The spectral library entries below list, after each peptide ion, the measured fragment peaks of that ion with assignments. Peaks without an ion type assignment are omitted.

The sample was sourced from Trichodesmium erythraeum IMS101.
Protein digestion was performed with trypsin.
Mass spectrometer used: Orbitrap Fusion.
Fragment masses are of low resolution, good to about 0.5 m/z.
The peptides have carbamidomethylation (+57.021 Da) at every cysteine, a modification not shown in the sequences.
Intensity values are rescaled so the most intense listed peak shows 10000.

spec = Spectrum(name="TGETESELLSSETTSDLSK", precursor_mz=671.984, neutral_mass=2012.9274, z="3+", mzs=np.array([147.0,217.0,234.1,288.1,347.1,444.1,462.2,532.1,549.1,550.2,650.2,716.1,734.2,751.3,752.3,829.3,847.3,880.3,967.3,968.3,1036.4,1054.4,1055.4]), intensities=np.array([2445,2661,2482,2529,2966,2041,1986,1884,4121,1857,4321,3906,3301,10000,3540,2042,2137,2275,3252,2106,2002,5044,4131]), assignment=["y1","y2-NH3","y2","b3","y3","y4-H2O","y4","y5-NH3","y5","y5 isotope","y6","b7-H2O","b7","y7","y7 isotope","b8-H2O","b8","y8","y9","y9 isotope","y10-H2O","y10","y10 isotope"])
Est. probability: 0.99